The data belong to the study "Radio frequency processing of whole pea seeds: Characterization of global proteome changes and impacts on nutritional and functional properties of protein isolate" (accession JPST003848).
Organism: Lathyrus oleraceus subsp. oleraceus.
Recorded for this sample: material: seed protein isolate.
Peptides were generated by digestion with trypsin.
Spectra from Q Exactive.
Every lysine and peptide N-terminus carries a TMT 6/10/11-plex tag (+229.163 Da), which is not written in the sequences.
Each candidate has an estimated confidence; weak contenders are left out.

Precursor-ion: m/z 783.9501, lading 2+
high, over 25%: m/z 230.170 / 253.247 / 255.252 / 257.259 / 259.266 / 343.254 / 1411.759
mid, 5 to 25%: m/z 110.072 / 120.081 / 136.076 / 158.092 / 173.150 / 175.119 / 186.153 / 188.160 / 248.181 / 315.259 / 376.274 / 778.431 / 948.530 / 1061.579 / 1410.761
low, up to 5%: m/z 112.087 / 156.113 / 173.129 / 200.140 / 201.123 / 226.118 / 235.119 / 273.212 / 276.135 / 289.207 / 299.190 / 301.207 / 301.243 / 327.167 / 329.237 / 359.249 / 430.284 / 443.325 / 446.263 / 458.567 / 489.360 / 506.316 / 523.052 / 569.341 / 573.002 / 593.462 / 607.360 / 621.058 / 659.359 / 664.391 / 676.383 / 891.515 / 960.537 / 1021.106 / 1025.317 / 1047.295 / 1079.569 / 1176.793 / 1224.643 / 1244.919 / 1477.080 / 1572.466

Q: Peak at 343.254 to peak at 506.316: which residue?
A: The residue mass of tyrosine (Y) is 163.063, which matches the gap of 163.062.

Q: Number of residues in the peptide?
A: It has 12 residues.

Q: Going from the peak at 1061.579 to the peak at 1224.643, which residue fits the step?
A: They sit 163.064 apart, and that matches tyrosine (Y) (residue mass 163.063).

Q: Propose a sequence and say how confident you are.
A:
- LYTGNLGMISLR 99%

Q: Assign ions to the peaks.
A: immonium R-NH3 (112.087), immonium Y (136.076), y(1)-NH3 (158.092), y(1) (175.119), intact tag (230.170), a(1) (315.259), b(1) (343.254), b(2) (506.316), b(3) (607.360), y(6)-NH3 (659.359), b(4) (664.391), y(6) (676.383), b(5) (778.431), b(6) (891.515), b(7) (948.530), y(9) (960.537), y(10) (1061.579), b(8) (1079.569), y(11) (1224.643)

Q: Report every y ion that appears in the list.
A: y1, y6, y9, y10 and y11.

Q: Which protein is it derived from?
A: alanine--glyoxylate transaminase (KIW84_071404, A0A9D4VJC9, Pisum sativum), residues 183 to 194.